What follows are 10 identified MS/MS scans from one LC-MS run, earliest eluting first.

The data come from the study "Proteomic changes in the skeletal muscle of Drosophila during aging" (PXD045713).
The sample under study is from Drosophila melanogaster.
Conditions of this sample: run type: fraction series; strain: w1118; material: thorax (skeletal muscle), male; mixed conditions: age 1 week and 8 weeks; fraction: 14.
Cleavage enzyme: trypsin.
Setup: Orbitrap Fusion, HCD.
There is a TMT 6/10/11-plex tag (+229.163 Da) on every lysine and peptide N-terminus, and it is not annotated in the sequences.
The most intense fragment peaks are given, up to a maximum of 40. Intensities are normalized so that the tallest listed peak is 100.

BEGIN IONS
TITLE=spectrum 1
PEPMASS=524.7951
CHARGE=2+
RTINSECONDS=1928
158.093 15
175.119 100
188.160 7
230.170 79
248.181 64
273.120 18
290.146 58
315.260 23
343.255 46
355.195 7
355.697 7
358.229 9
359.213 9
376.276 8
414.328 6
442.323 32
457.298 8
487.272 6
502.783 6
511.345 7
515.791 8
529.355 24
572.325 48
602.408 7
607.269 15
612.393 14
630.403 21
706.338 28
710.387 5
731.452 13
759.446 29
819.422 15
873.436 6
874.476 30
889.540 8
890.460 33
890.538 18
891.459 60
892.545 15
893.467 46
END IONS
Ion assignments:
mz,ion
175.119,y1
230.170,tag ion
290.146,y2
343.255,b1
442.323,b2
874.476,b6
759.446,b5
706.338,y6
529.355,b3
315.260,a1
630.403,b4
273.120,y2-NH3
158.093,y1-NH3
607.269,y5
612.393,b4-H2O
731.452,a5
515.791,prec-H2O²⁺
511.345,b3-H2O
602.408,a4
414.328,a2
Proposed sequence: LVSTEDR
Probability: 99%
Monoisotopic mass: 1047.5763 Da
Share of listed intensity explained: 60%
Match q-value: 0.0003
Protein's organism: Drosophila melanogaster

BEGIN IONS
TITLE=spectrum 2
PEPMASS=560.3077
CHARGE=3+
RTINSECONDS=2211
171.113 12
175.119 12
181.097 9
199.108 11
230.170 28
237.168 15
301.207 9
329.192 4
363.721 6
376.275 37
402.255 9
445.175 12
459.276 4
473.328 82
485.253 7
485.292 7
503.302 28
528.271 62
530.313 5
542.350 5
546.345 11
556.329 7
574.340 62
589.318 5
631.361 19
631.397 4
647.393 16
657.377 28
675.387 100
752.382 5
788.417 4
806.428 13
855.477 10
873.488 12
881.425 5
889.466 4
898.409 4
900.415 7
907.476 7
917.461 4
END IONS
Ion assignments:
mz,ion
675.387,b5
473.328,y2
574.340,b4
376.275,y1
503.302,b3
657.377,b5-H2O
230.170,tag ion
647.393,a5
237.168,y2²⁺
806.428,y5
445.175,PTMD internal
171.113,TP-CO internal
873.488,b7
199.108,TP internal
546.345,a4
855.477,b7-H2O
402.255,b2
181.097,TP-H2O internal
301.207,b1
907.476,y6
556.329,b4-H2O
485.292,b3-H2O
542.350,y3-H2O
329.192,y4-H2O²⁺
788.417,y5-H2O
889.466,y6-H2O
Proposed sequence: ATTATPTMDSPK
Probability: 99%
Monoisotopic mass: 1677.9013 Da
Share of listed intensity explained: 79%
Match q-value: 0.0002

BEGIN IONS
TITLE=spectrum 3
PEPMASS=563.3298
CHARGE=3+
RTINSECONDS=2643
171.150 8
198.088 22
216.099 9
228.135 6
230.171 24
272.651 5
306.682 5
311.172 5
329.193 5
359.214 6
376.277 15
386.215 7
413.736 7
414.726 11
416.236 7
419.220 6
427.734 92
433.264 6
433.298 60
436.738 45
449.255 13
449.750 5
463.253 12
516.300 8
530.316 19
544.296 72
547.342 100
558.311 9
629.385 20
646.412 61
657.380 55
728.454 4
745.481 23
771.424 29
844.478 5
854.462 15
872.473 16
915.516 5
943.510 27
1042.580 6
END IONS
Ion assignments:
mz,ion
547.342,y3
544.296,b3
646.412,y4
433.298,y2
657.380,b4
771.424,b5
943.510,b7
230.171,tag ion
745.481,y5
198.088,NT-H2O internal
629.385,y4-NH3
530.316,y3-NH3
872.473,b6
376.277,y1
854.462,b6-H2O
216.099,NT internal
416.236,b2
1042.580,b8
359.214,b1
228.135,LN internal
915.516,a7
844.478,a6
728.454,y5-NH3
Proposed sequence: EGQLNTAVVNGK
Probability: 99%
Monoisotopic mass: 1686.9670 Da
Share of listed intensity explained: 71%
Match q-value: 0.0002
Protein's organism: Drosophila melanogaster

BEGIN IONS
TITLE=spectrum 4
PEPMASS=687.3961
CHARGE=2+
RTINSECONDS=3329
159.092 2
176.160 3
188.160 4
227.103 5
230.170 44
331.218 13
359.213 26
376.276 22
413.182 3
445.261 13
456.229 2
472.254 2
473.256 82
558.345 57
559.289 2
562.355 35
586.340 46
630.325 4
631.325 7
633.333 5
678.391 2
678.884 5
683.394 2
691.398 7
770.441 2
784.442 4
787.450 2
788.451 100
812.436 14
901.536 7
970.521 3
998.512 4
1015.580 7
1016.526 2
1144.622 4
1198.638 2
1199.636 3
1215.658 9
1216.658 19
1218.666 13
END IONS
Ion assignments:
mz,ion
788.451,y4
473.256,b2
558.345,a3
586.340,b3
230.170,tag ion
562.355,y2
359.213,b1
376.276,y1
812.436,b5
445.261,a2
331.218,a1
691.398,y3
901.536,y5
1015.580,y6
678.884,prec-NH3²⁺
227.103,PE internal
784.442,a5
998.512,b6
970.521,a6
413.182,PEW internal
678.391,prec-H2O²⁺
770.441,y4-H2O
683.394,b4
456.229,b2-NH3
159.092,imm W
Proposed sequence: ENIPEWK
Probability: 99%
Monoisotopic mass: 1372.7756 Da
Share of listed intensity explained: 86%
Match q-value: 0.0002

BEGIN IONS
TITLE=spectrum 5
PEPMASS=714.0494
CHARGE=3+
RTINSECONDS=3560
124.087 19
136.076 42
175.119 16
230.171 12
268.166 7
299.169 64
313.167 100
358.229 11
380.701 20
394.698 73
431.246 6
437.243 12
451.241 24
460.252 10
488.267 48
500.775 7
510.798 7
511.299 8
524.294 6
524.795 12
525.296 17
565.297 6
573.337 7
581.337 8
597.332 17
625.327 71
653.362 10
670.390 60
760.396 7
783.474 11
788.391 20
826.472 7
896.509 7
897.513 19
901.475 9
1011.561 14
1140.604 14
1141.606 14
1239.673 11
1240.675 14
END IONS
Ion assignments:
mz,ion
313.167,b4²⁺
394.698,b5²⁺
625.327,b4
670.390,y6
488.267,b3
136.076,imm Y
451.241,b6²⁺
788.391,b5
897.513,y8
597.332,a4
175.119,y1
1141.606,y10 13C
1240.675,y11 13C
1011.561,y9
1140.604,y10
230.171,tag ion
1239.673,y11
783.474,y7
460.252,y4
653.362,y6-NH3
901.475,b6
573.337,y5
500.775,b7²⁺
268.166,PLG internal
760.396,a5
431.246,b2
565.297,b8²⁺
Proposed sequence: SNGHYIVENNLPLGVER
Probability: 99%
Monoisotopic mass: 2139.1276 Da
Share of listed intensity explained: 77%
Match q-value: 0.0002
Protein's organism: Drosophila melanogaster

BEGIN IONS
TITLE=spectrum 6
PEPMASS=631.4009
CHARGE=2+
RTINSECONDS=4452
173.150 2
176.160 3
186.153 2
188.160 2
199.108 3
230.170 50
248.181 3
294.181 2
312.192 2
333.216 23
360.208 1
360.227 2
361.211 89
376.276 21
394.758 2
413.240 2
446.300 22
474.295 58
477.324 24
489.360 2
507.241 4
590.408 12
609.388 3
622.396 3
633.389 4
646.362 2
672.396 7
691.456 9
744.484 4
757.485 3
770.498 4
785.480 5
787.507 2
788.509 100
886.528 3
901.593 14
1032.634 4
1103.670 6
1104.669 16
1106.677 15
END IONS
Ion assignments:
mz,ion
788.509,y5
361.211,b1
474.295,b2
230.170,tag ion
477.324,y2
333.216,a1
446.300,a2
376.276,y1
901.593,y6
590.408,y3
691.456,y4
672.396,b4
785.480,b5
770.498,y5-H2O
757.485,a5
199.108,PT internal
622.396,prec-H2O²⁺
886.528,b6
394.758,y5²⁺
294.181,IPT-H2O internal
312.192,IPT internal
413.240,PTIT internal
Proposed sequence: MIPTITK
Probability: 99%
Monoisotopic mass: 1260.7881 Da
Share of listed intensity explained: 86%
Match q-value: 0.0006
Protein's organism: Drosophila melanogaster

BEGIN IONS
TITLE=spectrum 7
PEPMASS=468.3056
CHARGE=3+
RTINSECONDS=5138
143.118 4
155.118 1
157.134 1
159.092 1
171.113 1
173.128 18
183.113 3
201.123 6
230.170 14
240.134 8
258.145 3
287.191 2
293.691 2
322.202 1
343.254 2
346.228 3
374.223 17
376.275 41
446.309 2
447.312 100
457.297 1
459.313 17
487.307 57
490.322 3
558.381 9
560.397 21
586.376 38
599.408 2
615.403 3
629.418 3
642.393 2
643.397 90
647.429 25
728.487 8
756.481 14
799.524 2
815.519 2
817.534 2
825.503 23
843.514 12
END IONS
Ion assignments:
mz,ion
447.312,y2
643.397,b5
487.307,b3
376.275,y1
586.376,b4
647.429,y4
825.503,b7-H2O
560.397,y3
173.128,SL-CO internal
374.223,b2
459.313,a3
756.481,b6
230.170,tag ion
843.514,b7
558.381,a4
728.487,a6
240.134,GLS-H2O internal
201.123,SL internal
143.118,GL-CO internal
346.228,a2
258.145,GLS internal
615.403,a5
629.418,y4-H2O
183.113,SL-H2O internal
815.519,a7
817.534,y6
287.191,b1
799.524,y6-H2O
171.113,GL internal
Proposed sequence: GSLVGLSLAK
Probability: 99%
Monoisotopic mass: 1401.8961 Da
Share of listed intensity explained: 96%
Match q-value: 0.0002
Protein's organism: Drosophila melanogaster

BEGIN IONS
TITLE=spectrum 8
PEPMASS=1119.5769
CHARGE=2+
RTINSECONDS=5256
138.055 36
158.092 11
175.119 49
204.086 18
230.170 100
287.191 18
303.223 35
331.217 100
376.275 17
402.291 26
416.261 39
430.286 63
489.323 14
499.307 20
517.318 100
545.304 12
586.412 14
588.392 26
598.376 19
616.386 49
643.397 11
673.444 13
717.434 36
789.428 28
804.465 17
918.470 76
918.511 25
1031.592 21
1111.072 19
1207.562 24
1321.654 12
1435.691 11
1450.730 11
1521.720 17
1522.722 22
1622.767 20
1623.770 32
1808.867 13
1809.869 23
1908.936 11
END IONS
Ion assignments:
mz,ion
331.217,b1
517.318,b3
230.170,tag ion
918.470,y7
430.286,b2
175.119,y1
616.386,b4
416.261,y3
717.434,b5
303.223,a1
1623.770,y14 13C
789.428,y6
588.392,a4
402.291,a2
918.511,b7
1207.562,y10
1809.869,y16 13C
1522.722,y13 13C
1031.592,b8
1622.767,y14
499.307,b3-H2O
1111.072,prec-NH3²⁺
598.376,b4-H2O
804.465,b6
1521.720,y13
489.323,a3
1808.867,y16
545.304,y4
158.092,y1-NH3
Proposed sequence: TVSVTSNLSSDELMEQLR
Probability: 99%
Monoisotopic mass: 2237.1412 Da
Share of listed intensity explained: 86%
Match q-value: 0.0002
Protein's organism: Drosophila melanogaster

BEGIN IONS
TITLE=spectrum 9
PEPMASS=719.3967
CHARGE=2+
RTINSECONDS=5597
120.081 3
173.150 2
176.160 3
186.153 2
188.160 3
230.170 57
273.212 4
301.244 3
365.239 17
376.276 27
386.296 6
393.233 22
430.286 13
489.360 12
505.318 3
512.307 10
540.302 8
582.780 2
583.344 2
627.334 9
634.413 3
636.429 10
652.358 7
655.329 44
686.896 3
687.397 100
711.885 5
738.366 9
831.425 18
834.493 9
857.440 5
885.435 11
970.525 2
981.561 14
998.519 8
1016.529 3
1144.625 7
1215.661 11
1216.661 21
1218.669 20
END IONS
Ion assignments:
mz,ion
687.397,prec-CH4SO²⁺
230.170,tag ion
655.329,b3
376.276,y1
393.233,b1
365.239,a1
981.561,y6-CH4SO
489.360,y2
885.435,b5-CH4SO
636.429,y3
512.307,a2
627.334,a3
834.493,y5-CH4SO
738.366,b4-CH4SO
998.519,b6-CH4SO
540.302,b2
120.081,imm F
Proposed sequence: YFDM(ox)FLK
Probability: 99%
Monoisotopic mass: 1436.7780 Da
Share of listed intensity explained: 71%
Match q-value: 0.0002

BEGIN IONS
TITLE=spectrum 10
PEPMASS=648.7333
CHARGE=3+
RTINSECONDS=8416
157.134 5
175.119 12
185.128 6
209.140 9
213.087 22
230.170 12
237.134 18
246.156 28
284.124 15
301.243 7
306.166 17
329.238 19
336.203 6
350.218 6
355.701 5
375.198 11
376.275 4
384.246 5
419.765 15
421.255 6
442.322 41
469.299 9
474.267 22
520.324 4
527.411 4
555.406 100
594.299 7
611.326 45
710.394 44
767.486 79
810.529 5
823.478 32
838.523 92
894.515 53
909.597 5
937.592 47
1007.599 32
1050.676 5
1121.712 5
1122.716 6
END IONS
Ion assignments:
mz,ion
555.406,b3
838.523,b6
767.486,b5
894.515,y8
937.592,b7
611.326,y5
710.394,y6
442.322,b2
823.478,y7
1007.599,y9
246.156,y2
213.087,PD internal
474.267,y4
329.238,b1
237.134,VH internal
306.166,y5²⁺
284.124,PDA internal
175.119,y1
230.170,tag ion
375.198,y3
209.140,VH-CO internal
301.243,a1
594.299,y5-NH3
185.128,LA internal
1122.716,b9 13C
421.255,AIVH internal
336.203,VHV internal
350.218,IVH internal
1050.676,b8
1121.712,b9
355.701,y6²⁺
810.529,a6
157.134,LA-CO internal
909.597,a7
527.411,a3
Proposed sequence: VLLPDAVLAIVHVEAR
Probability: 99%
Monoisotopic mass: 1943.1771 Da
Share of listed intensity explained: 96%
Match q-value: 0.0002
Protein's organism: Drosophila melanogaster